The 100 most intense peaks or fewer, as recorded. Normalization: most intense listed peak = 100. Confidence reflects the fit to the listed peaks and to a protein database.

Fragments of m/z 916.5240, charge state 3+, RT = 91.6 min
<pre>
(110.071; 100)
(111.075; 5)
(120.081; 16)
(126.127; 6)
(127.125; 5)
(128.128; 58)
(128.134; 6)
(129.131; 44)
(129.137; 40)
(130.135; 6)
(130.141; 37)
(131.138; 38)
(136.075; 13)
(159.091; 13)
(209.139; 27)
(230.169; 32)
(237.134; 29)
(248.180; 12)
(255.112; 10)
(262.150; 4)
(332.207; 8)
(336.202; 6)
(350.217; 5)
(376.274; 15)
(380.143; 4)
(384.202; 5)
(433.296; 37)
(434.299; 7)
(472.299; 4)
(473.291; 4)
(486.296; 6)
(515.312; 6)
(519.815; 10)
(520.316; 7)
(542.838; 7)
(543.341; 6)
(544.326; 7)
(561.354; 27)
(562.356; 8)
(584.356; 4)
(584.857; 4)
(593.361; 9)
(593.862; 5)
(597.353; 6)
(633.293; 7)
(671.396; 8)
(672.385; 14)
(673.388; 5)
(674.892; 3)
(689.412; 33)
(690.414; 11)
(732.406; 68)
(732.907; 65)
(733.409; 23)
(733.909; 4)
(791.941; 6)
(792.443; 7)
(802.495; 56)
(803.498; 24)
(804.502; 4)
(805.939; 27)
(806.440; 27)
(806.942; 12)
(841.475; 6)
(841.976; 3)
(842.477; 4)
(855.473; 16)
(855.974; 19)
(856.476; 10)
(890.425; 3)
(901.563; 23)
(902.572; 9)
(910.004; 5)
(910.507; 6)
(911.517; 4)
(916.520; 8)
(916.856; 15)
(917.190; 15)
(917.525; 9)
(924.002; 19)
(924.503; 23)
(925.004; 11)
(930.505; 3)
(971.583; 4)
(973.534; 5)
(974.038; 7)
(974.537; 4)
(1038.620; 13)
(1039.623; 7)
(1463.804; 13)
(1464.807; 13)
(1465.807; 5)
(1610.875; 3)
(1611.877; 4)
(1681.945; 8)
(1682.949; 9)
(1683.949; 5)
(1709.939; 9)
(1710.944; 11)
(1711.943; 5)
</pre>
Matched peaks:
110.071: Imm-H
111.075: Imm-H isotope
120.081: Imm-F
126.127: tag reporter
127.125: tag reporter
128.128: tag reporter
128.134: tag reporter
129.131: tag reporter
129.137: tag reporter
130.135: tag reporter
130.141: tag reporter
131.138: tag reporter
136.075: Imm-Y
209.139: int(VH-CO)
230.169: intact tag
237.134: int(VH)
336.202: int(VHV)
350.217: int(HVI)
376.274: y1
380.143: int(TYD)
384.202: int(FVH)
433.296: y2
434.299: y2 isotope
486.296: b6^2
515.312: b2
519.815: y7^2
520.316: y7^2 isotope
542.838: b7^2
543.341: y3-H2O
544.326: y3-NH3
561.354: y3
562.356: y3 isotope
584.356: b8-H2O^2
584.857: b8-H2O^2 isotope
593.361: b8^2
593.862: b8^2 isotope
597.353: b3-NH3
672.385: y4-NH3
673.388: y4-NH3 isotope
674.892: b9^2
689.412: y4
690.414: y4 isotope
732.406: b10^2
732.907: b10^2 isotope
733.409: b10^2 2nd isotope
733.909: b10^2 3rd isotope
802.495: y5
803.498: y5 isotope
804.502: y5 2nd isotope
805.939: b11^2
806.440: b11^2 isotope
806.942: b11^2 2nd isotope
841.475: b5-NH3
842.477: b5-NH3 isotope
855.473: b12^2
855.974: b12^2 isotope
856.476: b12^2 2nd isotope
901.563: y6
902.572: y6 isotope
916.520: parent^3
916.856: parent^3 isotope
917.190: parent^3 2nd isotope
917.525: parent^3 3rd isotope
924.002: b13^2
924.503: b13^2 isotope
925.004: b13^2 2nd isotope
971.583: b6
973.534: b14^2
974.038: b14^2 isotope
974.537: b14^2 2nd isotope
1038.620: y7
1039.623: y7 isotope
1463.804: b10
1464.807: b10 isotope
1465.807: b10 2nd isotope
1610.875: b11
1611.877: b11 isotope
1681.945: a12
1682.949: a12 isotope
1683.949: a12 2nd isotope
1709.939: b12
1710.944: b12 isotope
1711.943: b12 2nd isotope
Proposed sequence: (+229.16)-ERVPFILTYDFVHVIQQGK(+229.16) (confident)
Molecular formula: C124[13C]8H205N29[15N]2O32; Theoretical neutral mass: 2746.5576 Da; Mass error: -2.7 ppm; Share of listed intensity explained: 93%; Bond coverage: 14 of 18; Neutral mass: 2746.550 Da

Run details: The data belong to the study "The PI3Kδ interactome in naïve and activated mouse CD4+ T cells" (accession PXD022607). Material from Mus musculus was analysed. Recorded for this sample: material: CD4+ T cell blasts; extract: streptavidin affinity purification; mixed: p110δ-AviTag vs control pull-down, unstimulated vs TCR-stimulated. The protease here was trypsin. Instrument used: Q Exactive Plus. Fragmentation used: HCD.